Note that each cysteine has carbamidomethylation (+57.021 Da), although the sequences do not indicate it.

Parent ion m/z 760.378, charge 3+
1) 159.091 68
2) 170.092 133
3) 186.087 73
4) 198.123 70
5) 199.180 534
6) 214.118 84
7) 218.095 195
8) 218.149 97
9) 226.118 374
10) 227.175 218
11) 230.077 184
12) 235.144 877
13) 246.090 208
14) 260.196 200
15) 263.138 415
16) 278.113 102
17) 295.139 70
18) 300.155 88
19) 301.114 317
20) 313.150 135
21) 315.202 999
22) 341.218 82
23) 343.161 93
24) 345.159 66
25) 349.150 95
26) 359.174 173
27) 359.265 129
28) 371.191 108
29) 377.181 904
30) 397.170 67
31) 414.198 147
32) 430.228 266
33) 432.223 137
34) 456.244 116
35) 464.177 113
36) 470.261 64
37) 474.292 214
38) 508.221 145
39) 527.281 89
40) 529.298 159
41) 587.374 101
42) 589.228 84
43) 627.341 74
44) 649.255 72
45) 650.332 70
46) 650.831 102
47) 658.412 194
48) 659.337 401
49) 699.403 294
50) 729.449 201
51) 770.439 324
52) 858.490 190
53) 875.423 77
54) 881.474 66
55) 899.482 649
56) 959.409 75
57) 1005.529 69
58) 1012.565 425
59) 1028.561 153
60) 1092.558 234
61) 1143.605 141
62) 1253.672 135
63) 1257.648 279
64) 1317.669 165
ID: IINDAYNASPQSM[+15.9949]EAAIDVLK (confidence 0.99)
Mods: oxidation on M13; Molecular formula: C98H159N25O35S; Calculated monoisotopic mass: 2278.1151 Da; Matched intensity: 38%; Bonds covered: 15 of 20; Species: Acetivibrio thermocellus; Neutral mass: 2278.112 Da
Fragment ions: 260.196 -> y2, 359.265 -> y3, 474.292 -> y4, 587.374 -> y5, 658.412 -> y6, 729.449 -> y7, 858.490 -> y8, 1005.529 -> y9, 1092.558 -> y10, 1317.669 -> y12, 659.337 -> y12++, 227.175 -> b2, 341.218 -> b3, 456.244 -> b4, 527.281 -> b5, 875.423 -> b8, 1028.561 -> y10-CH4SO, 1253.672 -> y12-CH4SO, 627.341 -> y12-CH4SO++, 650.332 -> y12-H2O++, 650.831 -> y12-NH3++, 199.180 -> a2, 295.139 -> internal SPQ-H2O, 300.155 -> internal AID, 301.114 -> internal NDA, 313.150 -> internal SPQ, 343.161 -> internal IND, 349.150 -> internal AYN, 371.191 -> internal AAID, 414.198 -> internal INDA, 464.177 -> internal NDAY, 589.228 -> internal PQSM[+15.9949]E

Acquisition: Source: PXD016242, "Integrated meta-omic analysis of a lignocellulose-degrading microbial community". Sample conditions: organism: SEM1b microbial consortium (Ruminiclostridium thermocellum, Coprothermobacter proteolyticus, Methanothermobacter thermautotrophicus and others); material: cells from culture; medium: spruce cellulose medium; time: 18 h. Digestion was done with trypsin. Spectra from Q Exactive, fragmentation method HCD.